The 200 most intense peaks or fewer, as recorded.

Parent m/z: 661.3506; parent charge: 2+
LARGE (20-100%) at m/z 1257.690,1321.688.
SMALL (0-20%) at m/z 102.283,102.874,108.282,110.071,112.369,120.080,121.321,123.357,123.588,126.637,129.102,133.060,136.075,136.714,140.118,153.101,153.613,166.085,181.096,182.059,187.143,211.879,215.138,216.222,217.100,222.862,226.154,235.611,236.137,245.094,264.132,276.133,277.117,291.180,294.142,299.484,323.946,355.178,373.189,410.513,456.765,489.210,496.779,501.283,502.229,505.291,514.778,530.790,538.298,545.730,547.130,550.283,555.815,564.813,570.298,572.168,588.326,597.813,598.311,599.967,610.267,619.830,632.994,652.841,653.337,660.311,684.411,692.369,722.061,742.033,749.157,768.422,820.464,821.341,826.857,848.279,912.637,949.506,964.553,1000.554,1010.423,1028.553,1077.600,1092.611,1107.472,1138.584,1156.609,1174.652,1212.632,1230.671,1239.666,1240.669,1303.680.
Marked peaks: 166.085 (y(1) +F) | 294.142 (y(2) +Q) | 692.369 (y(5) +REL) | 820.464 (y(6) +K) | 949.506 (y(7) +E) | 1077.600 (y(8) +K) | 1174.652 (y(9) +P) | 245.094 (b(2) +M[Oxidation]P) | 373.189 (b(3) +K) | 502.229 (b(4) +E) | 1028.553 (b(8)) | 514.778 (b(8)^2) | 1156.609 (b(9) +Q) | 276.133 (y(2)-H2O) | 277.117 (y(2)-NH3) | 530.790 (y(8)-NH3^2) | 181.096 (b(2)-CH4SO) | 355.178 (b(3)-H2O) | 768.422 (b(6)-H2O) | 964.553 (b(8)-CH4SO) | 1092.611 (b(9)-CH4SO) | 570.298 (b(9)-NH3^2) | 217.100 (a(2)) | 1000.554 (a(8)) | 1321.688 (prec) | 120.080 (imm F)
Peptide: M[Oxidation]PKEKRELQF (confidence 99%)
Monoisotopic mass: 1320.6860 Da; Precursor error: +0.5 ppm; Backbone bonds with an ion: 7 of 9; Protein match: Solute carrier organic anion transporter family member 2B1 (SLCO2B1, O94956); Neutral mass: 1320.687 Da

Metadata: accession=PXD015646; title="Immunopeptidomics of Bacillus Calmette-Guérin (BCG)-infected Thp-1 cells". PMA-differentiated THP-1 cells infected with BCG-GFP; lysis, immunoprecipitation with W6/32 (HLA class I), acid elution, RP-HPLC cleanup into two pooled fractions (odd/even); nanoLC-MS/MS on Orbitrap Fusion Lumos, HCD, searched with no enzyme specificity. Experimental condition: organism: Homo sapiens infected with Mycobacterium bovis BCG; strain: THP-1; material: macrophage-like cells (PMA-differentiated); treatment: infection with BCG-GFP; extract: HLA class I-bound peptides (W6/32 immunoprecipitation); fraction: pooled odd HPLC fractions. Take into account that no protease digestion was applied to these peptides. The instrument was Orbitrap Fusion Lumos.